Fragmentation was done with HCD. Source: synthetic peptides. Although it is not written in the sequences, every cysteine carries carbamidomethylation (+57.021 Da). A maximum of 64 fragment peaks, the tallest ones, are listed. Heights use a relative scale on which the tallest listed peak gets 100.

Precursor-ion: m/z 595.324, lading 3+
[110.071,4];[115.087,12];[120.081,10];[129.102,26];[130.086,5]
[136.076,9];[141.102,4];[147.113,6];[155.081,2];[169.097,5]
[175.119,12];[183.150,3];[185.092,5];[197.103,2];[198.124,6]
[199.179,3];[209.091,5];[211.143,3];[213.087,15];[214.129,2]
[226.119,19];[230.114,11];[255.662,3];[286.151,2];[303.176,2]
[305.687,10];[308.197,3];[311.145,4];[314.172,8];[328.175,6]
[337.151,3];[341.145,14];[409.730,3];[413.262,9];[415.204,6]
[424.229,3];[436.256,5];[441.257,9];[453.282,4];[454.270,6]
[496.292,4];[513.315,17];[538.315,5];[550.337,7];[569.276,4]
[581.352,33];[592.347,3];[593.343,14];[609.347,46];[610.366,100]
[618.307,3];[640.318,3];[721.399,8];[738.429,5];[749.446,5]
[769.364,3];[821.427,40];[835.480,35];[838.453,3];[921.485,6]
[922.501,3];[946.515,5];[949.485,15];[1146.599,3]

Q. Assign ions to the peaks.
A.
y1 +R	175.12
y2 +Q	303.18
y4 +PL	513.32
y5 +P	610.37
y5^2	305.69
y6 +Q	738.43
y7 +P	835.48
b2 +GR	214.13
b3 +N	328.18
b4 +L	441.26
b5 +P	538.32
b6 +A	609.35
b8 +PD	821.43
b9 +Q	949.49
y2-NH3	286.15
y4-NH3	496.29
y5-NH3	593.34
y6-NH3	721.40
y7-NH3^2	409.73
y8-NH3	946.52
b2-NH3	197.10
b3-NH3	311.15
b4-NH3	424.23
a4	413.26
a6	581.35
a9	921.49
PA-CO internal	141.10
PA internal	169.10
LP-CO internal	183.15
PD-CO internal	185.09
QP-CO internal	198.12
LP internal	211.14
PD internal	213.09
QP internal	226.12
PPL internal	308.20
PDQ internal	341.15
QPPL internal	436.26

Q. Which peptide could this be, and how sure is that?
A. GRNLPAPDQPQPPLQR (prob. 99%)

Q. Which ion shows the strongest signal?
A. m/z 610.366, ion y5, the last 5 residues (PPLQR), charge 1+.

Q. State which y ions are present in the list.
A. y1, y2, y4, y5, y6 and y7.